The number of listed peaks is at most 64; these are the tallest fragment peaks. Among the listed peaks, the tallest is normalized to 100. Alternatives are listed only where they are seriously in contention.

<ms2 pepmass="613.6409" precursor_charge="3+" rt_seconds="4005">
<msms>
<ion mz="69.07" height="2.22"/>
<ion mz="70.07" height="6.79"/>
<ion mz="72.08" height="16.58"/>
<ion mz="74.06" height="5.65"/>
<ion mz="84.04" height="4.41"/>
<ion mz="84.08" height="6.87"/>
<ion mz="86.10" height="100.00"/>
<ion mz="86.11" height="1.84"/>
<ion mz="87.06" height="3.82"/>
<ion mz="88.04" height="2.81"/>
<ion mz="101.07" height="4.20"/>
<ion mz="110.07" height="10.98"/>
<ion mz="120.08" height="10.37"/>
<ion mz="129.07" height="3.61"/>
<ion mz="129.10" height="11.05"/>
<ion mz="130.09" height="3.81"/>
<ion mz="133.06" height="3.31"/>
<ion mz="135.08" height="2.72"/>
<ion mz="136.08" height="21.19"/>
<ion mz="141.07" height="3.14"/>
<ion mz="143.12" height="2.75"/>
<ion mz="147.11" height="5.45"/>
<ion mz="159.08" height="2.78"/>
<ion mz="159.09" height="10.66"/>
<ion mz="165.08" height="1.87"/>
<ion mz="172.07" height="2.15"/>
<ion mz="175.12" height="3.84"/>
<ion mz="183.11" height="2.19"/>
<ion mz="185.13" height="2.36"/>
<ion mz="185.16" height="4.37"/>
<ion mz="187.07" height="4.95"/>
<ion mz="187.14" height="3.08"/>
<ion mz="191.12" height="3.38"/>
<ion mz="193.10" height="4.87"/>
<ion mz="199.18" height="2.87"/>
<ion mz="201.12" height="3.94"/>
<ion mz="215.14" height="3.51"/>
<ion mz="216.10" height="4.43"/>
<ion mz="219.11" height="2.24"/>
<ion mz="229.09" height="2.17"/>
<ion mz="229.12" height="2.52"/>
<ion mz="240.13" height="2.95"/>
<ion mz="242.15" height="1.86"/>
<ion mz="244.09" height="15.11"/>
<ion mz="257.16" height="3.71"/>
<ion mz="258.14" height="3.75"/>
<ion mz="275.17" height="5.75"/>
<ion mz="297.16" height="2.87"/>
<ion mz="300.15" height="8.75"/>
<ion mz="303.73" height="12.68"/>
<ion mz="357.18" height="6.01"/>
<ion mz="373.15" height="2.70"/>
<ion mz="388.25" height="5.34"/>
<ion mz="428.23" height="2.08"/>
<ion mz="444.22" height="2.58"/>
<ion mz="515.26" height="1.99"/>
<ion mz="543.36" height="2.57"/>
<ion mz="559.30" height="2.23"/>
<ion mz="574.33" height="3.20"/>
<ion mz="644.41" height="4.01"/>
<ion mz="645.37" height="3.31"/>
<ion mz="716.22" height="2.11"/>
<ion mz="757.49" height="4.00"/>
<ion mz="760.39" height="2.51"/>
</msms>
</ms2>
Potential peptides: {"ADIAFGNGLGYDAWLQK": 0.99}
Modified residues: none; Formula: C85H123N21O25; Calculated monoisotopic mass: 1837.8999 Da; Intensity explained: 64%; Bond coverage: 8 of 16; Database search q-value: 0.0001; Species: Fructobacillus tropaeoli
Ion assignments:
y1(2+)	74.06
imm Q-NH3	84.04
imm K-NH3	84.08
imm L/I	86.10
imm N	87.06
imm D	88.04
imm Q	101.07
imm F	120.08
y1-H2O	129.10
y1-NH3	130.09
imm Y	136.08
y1	147.11
a2	159.08
imm W	159.09
internal GN	172.07
internal IA	185.13
b2	187.07
internal AF-CO	191.12
internal DI-CO	201.12
internal AF	219.11
internal GNG	229.09
internal DI	229.12
internal LQ	242.15
y2-H2O	257.16
y2-NH3	258.14
y2	275.17
b3	300.15
internal DAW	373.15
y3	388.25
internal WLQ	428.23
y4	574.33
y5	645.37
y6	760.39
Probably mixed in: DQLLITGLVVR, charge 2, m/z 613.88; its peaks: y1 175.12, b2 244.09, b3 357.18, y5 543.36, y6 644.41, y7 757.49

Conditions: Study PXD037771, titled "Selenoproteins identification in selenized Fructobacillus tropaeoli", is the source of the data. The sample material stems from Fructobacillus tropaeoli. Sample details: strain: CRL 2034; material: cell-free extract; medium: MRSf; time: 24 h growth; extract: size-exclusion chromatography selenium peak fraction, trypsin digest. The protein sample was treated with trypsin for digestion. Which instrument and fragmentation? Q Exactive HF and HCD.